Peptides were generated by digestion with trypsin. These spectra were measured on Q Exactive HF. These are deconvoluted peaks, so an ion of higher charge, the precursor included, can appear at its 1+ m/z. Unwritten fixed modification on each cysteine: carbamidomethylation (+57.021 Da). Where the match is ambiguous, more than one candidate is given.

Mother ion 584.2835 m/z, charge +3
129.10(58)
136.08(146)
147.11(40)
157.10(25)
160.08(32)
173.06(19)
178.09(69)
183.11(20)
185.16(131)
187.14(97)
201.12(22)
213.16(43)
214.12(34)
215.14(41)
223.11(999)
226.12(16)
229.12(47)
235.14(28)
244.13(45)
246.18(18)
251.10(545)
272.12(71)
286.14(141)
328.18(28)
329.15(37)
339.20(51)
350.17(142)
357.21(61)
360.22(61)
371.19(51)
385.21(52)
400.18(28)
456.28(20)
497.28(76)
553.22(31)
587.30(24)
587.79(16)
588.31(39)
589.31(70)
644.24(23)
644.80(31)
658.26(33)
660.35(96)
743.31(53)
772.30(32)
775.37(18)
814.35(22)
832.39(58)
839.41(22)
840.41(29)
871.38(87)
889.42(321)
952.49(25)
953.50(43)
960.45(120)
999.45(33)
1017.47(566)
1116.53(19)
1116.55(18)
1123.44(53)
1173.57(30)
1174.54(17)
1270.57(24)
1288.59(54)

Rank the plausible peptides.
SYVIDGVGAGGDYHNVK
Confidence: confident
Close rivals: none

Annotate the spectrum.
ion	m/z
a2	223.11
y10	1017.47
b2	251.10
y8	889.42
immonium Y	136.08
b3	350.17
IDG internal	286.14
VI-28 internal	185.16
y9	960.45
y5	660.35
y4	497.28
DGV internal	272.12
y3	360.22
y7	832.39
y1-18	129.10
y13	1288.59
VIDG internal	385.21
ID internal	229.12
VI internal	213.16
y1	147.11
DGVG internal	329.15
NV internal	214.12
y10-18	999.45
y13^2	644.80
y12	1173.57
VID internal	328.18
GV internal	157.10
ID-28 internal	201.12
DG internal	173.06
y11	1116.55
y6	775.37
y2	246.18

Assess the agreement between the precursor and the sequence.
The computed m/z is 584.2847; the error is therefore -2.0 ppm.

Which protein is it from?
Mandelate racemase/muconate lactonizing enzyme C-terminal domain-containing protein (VDGE_06701, A0A444RVY2), residues 16 to 32 (shared; other genes: 1).

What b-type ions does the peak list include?
b2 and b3.

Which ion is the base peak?
m/z 223.11 is due to a2, that is, the first 2 residues (SY), charge 1+, minus CO.